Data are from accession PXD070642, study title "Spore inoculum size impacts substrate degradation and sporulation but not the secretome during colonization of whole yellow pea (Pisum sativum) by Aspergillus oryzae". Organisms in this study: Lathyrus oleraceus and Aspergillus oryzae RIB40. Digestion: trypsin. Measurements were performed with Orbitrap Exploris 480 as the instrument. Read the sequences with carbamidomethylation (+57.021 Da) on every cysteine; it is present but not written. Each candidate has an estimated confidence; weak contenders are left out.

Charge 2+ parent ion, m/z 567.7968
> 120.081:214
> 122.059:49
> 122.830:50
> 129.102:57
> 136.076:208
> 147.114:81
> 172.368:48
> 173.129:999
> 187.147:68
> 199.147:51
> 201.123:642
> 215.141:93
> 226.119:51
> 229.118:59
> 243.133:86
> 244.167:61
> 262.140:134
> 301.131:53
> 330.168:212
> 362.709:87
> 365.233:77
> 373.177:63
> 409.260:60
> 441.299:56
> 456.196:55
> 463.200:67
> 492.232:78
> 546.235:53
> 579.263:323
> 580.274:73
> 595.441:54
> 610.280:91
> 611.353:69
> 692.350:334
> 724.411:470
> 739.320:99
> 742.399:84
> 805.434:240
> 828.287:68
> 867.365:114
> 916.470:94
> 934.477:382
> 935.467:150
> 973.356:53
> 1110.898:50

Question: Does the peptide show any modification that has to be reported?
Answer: Nope.

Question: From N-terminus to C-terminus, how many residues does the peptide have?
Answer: Residues: 10.

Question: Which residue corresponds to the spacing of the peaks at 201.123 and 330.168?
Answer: For a gap of 129.045, the match is glutamate (E), with residue mass 129.043.

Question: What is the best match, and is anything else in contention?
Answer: SLELLSTEDK, probability 99%

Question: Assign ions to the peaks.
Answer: 147.114 (y_1) | 262.140 (y_2) | 492.232 (y_4) | 579.263 (y_5) | 692.350 (y_6) | 805.434 (y_7) | 934.477 (y_8) | 201.123 (b_2) | 330.168 (b_3) | 129.102 (y_1-H2O) | 373.177 (y_3-H2O) | 916.470 (y_8-H2O) | 173.129 (a_2) | 215.141 (internal LE-CO) | 243.133 (internal LE)